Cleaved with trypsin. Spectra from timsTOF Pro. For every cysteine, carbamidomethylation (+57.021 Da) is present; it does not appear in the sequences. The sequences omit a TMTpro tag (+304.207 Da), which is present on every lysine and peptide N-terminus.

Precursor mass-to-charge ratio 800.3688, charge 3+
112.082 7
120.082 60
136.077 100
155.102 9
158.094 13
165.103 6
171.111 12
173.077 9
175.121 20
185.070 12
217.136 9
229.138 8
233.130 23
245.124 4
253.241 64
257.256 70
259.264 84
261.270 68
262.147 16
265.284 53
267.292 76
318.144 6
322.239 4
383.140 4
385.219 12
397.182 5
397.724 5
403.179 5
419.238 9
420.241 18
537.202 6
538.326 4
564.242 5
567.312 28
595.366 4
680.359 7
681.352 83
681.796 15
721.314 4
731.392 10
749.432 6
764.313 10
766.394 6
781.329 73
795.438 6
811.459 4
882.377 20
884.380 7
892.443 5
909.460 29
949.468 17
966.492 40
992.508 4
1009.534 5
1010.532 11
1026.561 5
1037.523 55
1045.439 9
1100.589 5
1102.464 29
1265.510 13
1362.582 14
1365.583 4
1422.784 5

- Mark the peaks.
  175.121 [y1 +R]; 262.147 [y2 +S]; 537.202 [y4 +CD]; 781.329 [y6 +PF]; 882.377 [y7 +T]; 1045.439 [y8 +Y]; 1102.464 [y9 +G]; 1265.510 [y10 +Y]; 1362.582 [y11 +P]; 681.796 [y11++]; 420.241 [b1 +D]; 567.312 [b2 +F]; 681.352 [b3 +N]; 909.460 [b5 +LD]; 966.492 [b6 +G]; 1037.523 [b7 +A]; 158.094 [y1-NH3]; 245.124 [y2-NH3]; 764.313 [y6-NH3]; 892.443 [b5-NH3]; 949.468 [b6-NH3]; 318.144 [internal PYG]; 120.082 [Imm-F]; 136.077 [Imm-Y]

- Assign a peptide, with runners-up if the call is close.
  DFNLDGAPYGYTPFCDSR (prob. 99%)